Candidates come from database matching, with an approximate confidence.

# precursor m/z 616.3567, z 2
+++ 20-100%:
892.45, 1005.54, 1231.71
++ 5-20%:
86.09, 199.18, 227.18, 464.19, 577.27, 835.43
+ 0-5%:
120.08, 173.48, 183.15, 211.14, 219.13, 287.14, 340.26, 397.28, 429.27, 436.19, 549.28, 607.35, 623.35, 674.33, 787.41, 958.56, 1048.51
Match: IIIGPDGHPLTV (99%)
PTMs: none
Error: +1.3 ppm
Explained intensity: 89%
Cleavages seen: 6 of 11
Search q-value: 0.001
Measured neutral mass: 1230.699 Da
Peak identities: 86.09 [L/I immonium] | 183.15 [int. PL-CO] | 199.18 [a2] | 211.14 [int. PL] | 219.13 [y2] | 227.18 [b2] | 340.26 [b3] | 397.28 [b4] | 429.27 [y4] | 607.35 [prec-H2O^2] | 623.35 [y6] | 835.43 [y8] | 892.45 [y9] | 1005.54 [y10] | 1231.71 [prec]

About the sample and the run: Sample source (organism): Homo sapiens. Sample details: run type: fraction series; strain: SK-N-MC expressing HLA-A*02:01; material: cells; health: Ewing sarcoma; treatment: untreated; extract: HLA class I peptides (bb7.2 immunoprecipitation); fraction: 4. Protease digestion: not performed. The mass spectrometer was Orbitrap Fusion.